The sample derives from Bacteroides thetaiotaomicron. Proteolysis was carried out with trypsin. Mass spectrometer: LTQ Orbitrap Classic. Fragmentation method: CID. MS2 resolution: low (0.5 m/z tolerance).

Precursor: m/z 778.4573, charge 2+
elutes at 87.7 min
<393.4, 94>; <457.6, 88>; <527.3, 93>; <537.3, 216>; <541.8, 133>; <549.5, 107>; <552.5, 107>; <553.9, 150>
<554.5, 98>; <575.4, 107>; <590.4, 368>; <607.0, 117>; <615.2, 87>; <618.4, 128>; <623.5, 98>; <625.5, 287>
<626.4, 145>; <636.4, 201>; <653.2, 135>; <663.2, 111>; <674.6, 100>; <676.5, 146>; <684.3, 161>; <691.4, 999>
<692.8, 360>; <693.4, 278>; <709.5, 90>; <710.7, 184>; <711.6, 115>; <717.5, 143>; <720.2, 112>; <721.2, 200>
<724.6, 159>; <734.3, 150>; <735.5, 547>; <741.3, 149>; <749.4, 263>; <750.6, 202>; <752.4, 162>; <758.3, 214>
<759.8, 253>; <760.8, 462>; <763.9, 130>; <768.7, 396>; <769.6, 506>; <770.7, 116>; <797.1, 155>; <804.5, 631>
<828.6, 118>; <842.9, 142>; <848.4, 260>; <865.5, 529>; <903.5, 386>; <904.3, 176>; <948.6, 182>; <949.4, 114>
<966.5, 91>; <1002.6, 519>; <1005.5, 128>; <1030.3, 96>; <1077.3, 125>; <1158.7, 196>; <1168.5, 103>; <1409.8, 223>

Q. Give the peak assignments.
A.
- 537.3: b(6)-NH3
- 590.4: y(5)
- 636.4: b(7)-NH3
- 691.4: y(6)
- 735.5: b(8)-NH3
- 752.4: b(8)
- 769.6: precursor-H2O++
- 804.5: y(7)
- 865.5: b(9)
- 903.5: y(8)
- 948.6: b(10)-H2O
- 966.5: b(10)
- 1002.6: y(9)
- 1158.7: y(11)
- 1409.8: b(14)

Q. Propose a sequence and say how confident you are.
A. VLNAGVVVLTENSLK
Certainty: high
Alternative assignments: none